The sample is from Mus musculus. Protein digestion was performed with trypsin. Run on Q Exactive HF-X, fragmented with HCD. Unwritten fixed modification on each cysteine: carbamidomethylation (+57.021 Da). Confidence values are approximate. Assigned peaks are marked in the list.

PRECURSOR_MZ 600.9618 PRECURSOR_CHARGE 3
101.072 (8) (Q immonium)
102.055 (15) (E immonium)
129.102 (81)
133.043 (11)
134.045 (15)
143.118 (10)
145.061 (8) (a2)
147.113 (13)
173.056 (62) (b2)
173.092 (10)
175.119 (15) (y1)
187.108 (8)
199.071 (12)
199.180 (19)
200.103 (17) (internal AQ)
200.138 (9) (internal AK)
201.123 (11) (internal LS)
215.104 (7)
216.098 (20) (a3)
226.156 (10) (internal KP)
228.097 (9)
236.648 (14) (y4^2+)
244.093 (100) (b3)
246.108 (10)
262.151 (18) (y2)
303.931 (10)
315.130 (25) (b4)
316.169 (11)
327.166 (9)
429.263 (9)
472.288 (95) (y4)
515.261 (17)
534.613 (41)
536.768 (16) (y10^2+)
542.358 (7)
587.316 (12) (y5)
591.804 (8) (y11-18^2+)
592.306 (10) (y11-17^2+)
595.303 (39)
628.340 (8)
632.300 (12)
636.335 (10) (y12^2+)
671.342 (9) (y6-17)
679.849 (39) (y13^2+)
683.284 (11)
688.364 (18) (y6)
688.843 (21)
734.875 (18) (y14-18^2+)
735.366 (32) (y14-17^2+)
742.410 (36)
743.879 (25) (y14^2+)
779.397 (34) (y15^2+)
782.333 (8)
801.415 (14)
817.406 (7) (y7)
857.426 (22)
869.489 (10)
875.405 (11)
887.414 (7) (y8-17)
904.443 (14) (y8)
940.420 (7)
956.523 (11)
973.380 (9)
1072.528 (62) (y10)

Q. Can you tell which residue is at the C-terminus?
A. R, that is, arginine.

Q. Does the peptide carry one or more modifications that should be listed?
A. No, there is none to report.

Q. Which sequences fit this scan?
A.
- DGAAQSAKPASETDPLSR (high, 99%)

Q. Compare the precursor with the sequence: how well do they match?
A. Theoretical m/z = 600.9623, thus error = -0.8 ppm.

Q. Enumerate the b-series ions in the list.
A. b2, b3 and b4.

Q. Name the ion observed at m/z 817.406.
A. That's y7 at m/z 817.406, in other words the last 7 residues (ETDPLSR), charge 1+.